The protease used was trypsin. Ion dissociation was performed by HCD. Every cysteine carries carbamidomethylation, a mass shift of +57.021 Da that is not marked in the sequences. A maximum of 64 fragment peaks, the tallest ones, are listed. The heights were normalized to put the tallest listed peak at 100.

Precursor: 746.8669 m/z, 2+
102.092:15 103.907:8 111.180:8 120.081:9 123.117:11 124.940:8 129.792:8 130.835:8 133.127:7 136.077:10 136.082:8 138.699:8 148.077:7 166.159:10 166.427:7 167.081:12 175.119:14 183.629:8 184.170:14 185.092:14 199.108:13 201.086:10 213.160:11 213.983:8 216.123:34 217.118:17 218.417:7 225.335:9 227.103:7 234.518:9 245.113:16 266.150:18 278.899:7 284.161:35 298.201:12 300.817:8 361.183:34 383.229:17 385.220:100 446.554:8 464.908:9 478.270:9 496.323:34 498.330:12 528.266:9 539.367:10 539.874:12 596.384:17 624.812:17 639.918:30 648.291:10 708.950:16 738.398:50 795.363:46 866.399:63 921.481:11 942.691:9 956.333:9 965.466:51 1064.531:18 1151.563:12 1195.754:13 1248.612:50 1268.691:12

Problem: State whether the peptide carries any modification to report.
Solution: Yes: acetylation on the N-terminus.

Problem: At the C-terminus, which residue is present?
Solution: Arginine, symbol R.

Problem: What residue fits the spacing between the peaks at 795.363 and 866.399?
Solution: The spacing of 71.036 matches alanine (A), whose residue mass is 71.037.

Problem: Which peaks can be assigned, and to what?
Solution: 175.119 (y1 +R), 361.183 (y3 +GE), 648.291 (y6 +TAD), 795.363 (y7 +F), 866.399 (y8 +A), 965.466 (y9 +V), 1064.531 (y10 +V), 1151.563 (y11 +S), 1248.612 (y12 +P), 624.812 (y12²⁺), 245.113 (b2 +[Acetyl]-TT), 528.266 (b5 +PSV), 227.103 (b2-H2O), 217.118 (a2), 266.150 (int(PSV-H2O)), 284.161 (int(PSV)), 383.229 (int(PSVV)), 120.081 (imm. F)

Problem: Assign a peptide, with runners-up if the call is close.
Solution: [Acetyl]-TTPSVVAFTADGER (almost certain, 99%)